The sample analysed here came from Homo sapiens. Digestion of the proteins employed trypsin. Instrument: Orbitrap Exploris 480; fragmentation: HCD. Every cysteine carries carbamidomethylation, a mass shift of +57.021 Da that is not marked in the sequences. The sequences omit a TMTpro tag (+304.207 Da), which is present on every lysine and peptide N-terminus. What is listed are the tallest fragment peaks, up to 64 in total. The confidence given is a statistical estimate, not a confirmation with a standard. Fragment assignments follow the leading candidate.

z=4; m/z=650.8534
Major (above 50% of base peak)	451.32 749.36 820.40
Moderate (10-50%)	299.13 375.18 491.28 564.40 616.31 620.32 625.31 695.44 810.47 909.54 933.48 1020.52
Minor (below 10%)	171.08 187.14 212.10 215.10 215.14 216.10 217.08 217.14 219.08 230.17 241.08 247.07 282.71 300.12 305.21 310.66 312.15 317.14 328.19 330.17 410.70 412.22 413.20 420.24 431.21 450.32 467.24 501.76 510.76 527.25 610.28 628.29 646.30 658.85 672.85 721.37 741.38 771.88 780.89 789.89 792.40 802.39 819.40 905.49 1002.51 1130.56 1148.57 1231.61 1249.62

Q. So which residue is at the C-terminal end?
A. Lysine, i.e. K.

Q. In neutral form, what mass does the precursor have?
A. First m/z − 1.00728, then × 4: 2599.384 Da.

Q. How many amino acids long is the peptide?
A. Residue count: 18.

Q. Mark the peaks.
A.
internal-TI-CO: 187.14
internal-VD: 215.10
internal-TI: 215.14
internal-SQ: 216.10
internal-DT: 217.08
internal-DM-CO: 219.08
internal-DM: 247.07
y2++: 282.71
internal-SQT-H2O: 299.13
tag ion: 305.21
internal-TID-H2O: 312.15
internal-SQT: 317.14
internal-IVD: 328.19
internal-TID: 330.17
b1+: 420.24
internal-TIDT: 431.21
y1+: 451.32
b2+: 491.28
y2+: 564.40
b3+: 620.32
y3+: 695.44
a4+: 721.37
b4+: 749.36
a5+: 792.40
b5-H2O+: 802.39
y4+: 810.47
b5+: 820.40
a6+: 905.49
y5+: 909.54
b6+: 933.48
b7-H2O+: 1002.51
b7+: 1020.52
b8-H2O+: 1130.56
b8+: 1148.57
b9-H2O+: 1231.61
b9+: 1249.62

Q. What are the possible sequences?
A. DAEEAISQTIDTIVDMIK - 99%

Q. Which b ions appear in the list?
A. b1, b2, b3, b4, b5, b6, b7, b8 and b9.

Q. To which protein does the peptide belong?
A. Collagen alpha-1(VI) chain (COL6A1, P12109), residues 223 to 240.

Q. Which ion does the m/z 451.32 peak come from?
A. The signal at m/z 451.32 is annotated y1+: the last residue (K), charge 1+.

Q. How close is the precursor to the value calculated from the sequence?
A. With a calculated m/z of 650.8551, the error comes to -2.6 ppm.